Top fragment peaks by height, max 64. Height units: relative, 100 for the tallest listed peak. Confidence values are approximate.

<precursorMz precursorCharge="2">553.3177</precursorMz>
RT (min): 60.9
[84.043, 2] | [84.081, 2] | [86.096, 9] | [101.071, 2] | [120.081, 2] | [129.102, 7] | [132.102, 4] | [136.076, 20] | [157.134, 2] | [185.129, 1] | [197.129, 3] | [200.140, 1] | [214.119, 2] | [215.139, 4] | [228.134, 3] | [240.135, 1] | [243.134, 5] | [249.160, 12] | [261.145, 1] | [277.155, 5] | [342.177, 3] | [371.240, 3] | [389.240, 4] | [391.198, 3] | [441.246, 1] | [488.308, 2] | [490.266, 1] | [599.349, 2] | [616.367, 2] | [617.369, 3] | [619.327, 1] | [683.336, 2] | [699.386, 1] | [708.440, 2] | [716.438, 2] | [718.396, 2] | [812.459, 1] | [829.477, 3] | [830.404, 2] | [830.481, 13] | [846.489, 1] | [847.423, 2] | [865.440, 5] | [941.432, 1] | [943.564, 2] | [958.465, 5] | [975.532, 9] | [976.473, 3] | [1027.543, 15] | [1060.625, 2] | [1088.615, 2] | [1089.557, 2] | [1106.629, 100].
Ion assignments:
- y1+, 132.102
- y2+, 261.145
- y3+, 389.240
- y4+, 488.308
- y5+, 616.367
- y7+, 829.477
- b2+, 277.155
- b3+, 391.198
- b4+, 490.266
- y2-H2O+, 243.134
- y7-NH3+, 812.459
- b6-H2O+, 699.386
- a2+, 249.160
- internal NVQ, 342.177
- internal NVQV, 441.246
- imm E-H2O, 84.043
- imm K-NH3, 84.081
- imm L/I, 86.096
- imm Q, 101.071
- imm Y, 136.076
Putative peptide: YLNVQVKEL - very strong, 99%
Modifications: none
Theoretical neutral mass: 1104.6179 Da
Error: +2.7 ppm
Explained intensity: 29%
Cleavages seen: 7 of 8
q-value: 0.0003
Measured neutral mass: 1104.621 Da
Order not fixed by the main ion series: Y1-L2

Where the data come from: Origin (species): Homo sapiens. Sample conditions: run type: fraction series; strain: SK-N-MC expressing HLA-A*02:01; material: cells; health: Ewing sarcoma; treatment: untreated; extract: HLA class I peptides (bb7.2 immunoprecipitation); fraction: 1. A protease was not used on the sample before the peptides were measured. Analysis was carried out on Orbitrap Fusion.